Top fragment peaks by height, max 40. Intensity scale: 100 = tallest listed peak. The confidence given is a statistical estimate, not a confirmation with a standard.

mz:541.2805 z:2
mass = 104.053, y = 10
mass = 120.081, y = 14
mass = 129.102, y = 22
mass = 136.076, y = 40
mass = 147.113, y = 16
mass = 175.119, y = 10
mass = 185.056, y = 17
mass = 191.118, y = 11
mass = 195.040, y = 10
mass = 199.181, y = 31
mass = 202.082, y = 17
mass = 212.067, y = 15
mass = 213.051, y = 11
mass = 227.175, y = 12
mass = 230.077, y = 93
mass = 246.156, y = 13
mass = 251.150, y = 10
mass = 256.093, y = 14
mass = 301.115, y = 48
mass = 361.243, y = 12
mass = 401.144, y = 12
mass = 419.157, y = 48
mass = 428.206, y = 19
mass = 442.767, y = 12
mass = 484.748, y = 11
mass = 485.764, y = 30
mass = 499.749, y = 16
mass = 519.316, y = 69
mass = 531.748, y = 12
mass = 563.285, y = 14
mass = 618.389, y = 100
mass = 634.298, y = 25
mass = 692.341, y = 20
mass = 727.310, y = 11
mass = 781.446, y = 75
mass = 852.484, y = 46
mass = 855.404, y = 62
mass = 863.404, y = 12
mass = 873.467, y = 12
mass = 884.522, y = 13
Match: DNAYVGTTLK
Probability correct: 0.99
Calculated mass: 1080.5451 Da | Error: +1.2 ppm | Bond coverage: 6 of 9 | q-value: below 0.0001 | Organism: Cellulophaga lytica | Observed mass: 1080.546 Da | Stretches of unproven order: D1-N2, G6-T7, T8-L9
What each peak is:
  147.113 y1
  361.243 y3
  519.316 y5
  618.389 y6
  781.446 y7
  852.484 y8
  230.077 b2
  301.115 b3
  129.102 y1-H2O
  212.067 b2-H2O
  213.051 b2-NH3
  202.082 a2
  136.076 imm Y

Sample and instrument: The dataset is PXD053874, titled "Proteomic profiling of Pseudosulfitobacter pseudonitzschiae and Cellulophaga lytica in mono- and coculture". Species in the dataset: Cellulophaga lytica and Pseudosulfitobacter pseudonitzschiae. Sample details: material: cells from agar colonies; medium: RMAR agar (1.2% agar). Peptides were produced with trypsin as the protease. Instrument: Orbitrap Exploris 480, HCD.